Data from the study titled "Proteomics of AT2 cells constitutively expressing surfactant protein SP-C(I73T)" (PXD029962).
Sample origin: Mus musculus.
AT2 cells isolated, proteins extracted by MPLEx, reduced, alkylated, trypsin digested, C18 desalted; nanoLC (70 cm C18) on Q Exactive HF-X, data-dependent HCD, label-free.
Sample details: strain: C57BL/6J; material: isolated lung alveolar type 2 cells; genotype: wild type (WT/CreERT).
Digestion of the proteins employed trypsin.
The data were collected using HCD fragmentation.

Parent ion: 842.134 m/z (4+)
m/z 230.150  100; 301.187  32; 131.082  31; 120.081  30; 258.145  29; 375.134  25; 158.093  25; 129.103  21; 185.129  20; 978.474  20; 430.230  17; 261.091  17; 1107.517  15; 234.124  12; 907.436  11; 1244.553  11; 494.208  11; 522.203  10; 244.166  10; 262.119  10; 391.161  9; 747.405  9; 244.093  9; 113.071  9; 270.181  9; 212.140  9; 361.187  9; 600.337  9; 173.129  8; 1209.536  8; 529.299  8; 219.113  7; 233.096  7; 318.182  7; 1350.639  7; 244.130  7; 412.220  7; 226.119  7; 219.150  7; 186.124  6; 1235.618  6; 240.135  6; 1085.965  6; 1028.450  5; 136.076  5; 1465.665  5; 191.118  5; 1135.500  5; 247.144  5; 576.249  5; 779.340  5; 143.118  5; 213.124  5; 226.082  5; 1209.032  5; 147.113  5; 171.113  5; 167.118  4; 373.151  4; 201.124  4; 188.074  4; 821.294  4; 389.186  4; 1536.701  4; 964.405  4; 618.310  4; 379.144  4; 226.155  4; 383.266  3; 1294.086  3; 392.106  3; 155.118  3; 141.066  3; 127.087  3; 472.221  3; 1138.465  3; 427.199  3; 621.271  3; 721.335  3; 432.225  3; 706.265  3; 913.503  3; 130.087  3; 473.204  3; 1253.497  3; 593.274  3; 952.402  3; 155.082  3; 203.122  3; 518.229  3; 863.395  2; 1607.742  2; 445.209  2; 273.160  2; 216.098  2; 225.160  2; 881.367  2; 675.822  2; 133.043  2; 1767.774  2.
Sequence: (cam)-TVMENFVAFVDKC(cam)C(cam)AADDKEAC(cam)FAVEGPK [more likely than not, 70%]; alternatively anything else [less likely, 30%]
Neutral mass: 3364.507 Da
Fragment assignments: y1 (147.113), y2 (244.166), y3 (301.187), y4 (430.230), y5 (529.299), y6 (600.337), y7 (747.405), y8 (907.436), y9 (978.474), y10 (1107.517), y11 (1235.618), y11^2 (618.310), y12 (1350.639), y12^2 (675.822), y13 (1465.665), y14 (1536.701), y15 (1607.742), y16 (1767.774), y17^2 (964.405), y18^2 (1028.450), y19^2 (1085.965), y20^2 (1135.500), y21^2 (1209.032), y22^2 (1244.553), y23^2 (1294.086), b2 (258.145), b3 (389.186), b4 (518.229), b6 (779.340), y1-H2O (129.103), y1-NH3 (130.087), y2-H2O (226.155), y4-H2O (412.220), b2-H2O (240.135), a1 (131.082), a2 (230.150), a3 (361.187), int GP-CO (127.087), int VA-CO (143.118), int GP (155.082), int VA (171.113), int AF-CO (191.118), int EN-CO (216.098), int AF (219.113), int FV-CO (219.150), int EN-H2O (226.082), int ME-CO (233.096), int NF-CO (234.124), int EN (244.093), int DK (244.130), int FV (247.144), int ME (261.091), int NF (262.119), int FVA (318.182), int ENF-H2O (373.151), int MEN (375.134), int AC(cam)F (379.144), int ENF (391.161), int C(cam)C(cam)A (392.106), int NFVA (432.225), int MENF (522.203), immonium F (120.081), immonium C(cam) (133.043), y21^2 isotope (1209.536)